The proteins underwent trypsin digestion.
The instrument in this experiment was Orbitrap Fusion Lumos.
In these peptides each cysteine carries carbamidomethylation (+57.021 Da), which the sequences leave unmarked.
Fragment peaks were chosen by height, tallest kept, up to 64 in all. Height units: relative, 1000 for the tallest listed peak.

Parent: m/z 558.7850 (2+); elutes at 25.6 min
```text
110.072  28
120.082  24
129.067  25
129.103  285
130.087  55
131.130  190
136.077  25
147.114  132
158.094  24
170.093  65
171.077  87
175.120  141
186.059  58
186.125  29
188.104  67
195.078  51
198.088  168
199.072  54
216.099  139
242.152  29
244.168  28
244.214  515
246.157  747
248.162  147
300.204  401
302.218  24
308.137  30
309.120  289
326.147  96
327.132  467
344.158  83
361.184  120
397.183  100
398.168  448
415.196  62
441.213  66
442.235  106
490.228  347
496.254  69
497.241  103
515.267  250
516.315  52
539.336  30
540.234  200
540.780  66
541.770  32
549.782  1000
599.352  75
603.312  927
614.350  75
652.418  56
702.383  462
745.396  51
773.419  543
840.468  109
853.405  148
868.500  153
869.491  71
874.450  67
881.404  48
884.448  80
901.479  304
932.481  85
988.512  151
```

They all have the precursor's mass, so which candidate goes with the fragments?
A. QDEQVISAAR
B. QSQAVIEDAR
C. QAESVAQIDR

B, sequence QSQAVIEDAR.

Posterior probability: 0.99
Peaks accounted for:
  158.094 y1-NH3
  175.120 y1
  188.104 a2
  198.088 b2-H2O
  199.072 b2-NH3
  216.099 b2
  246.157 y2
  326.147 b3-H2O
  327.132 b3-NH3
  344.158 b3
  361.184 y3
  397.183 b4-H2O
  398.168 b4-NH3
  415.196 b4
  442.235 y8-H2O²⁺
  490.228 y4
  496.254 b5-H2O
  497.241 b5-NH3
  549.782 p-H2O²⁺
  603.312 y5
  702.383 y6
  773.419 y7
  853.405 b8-H2O
  884.448 y8-NH3
  901.479 y8
  988.512 y9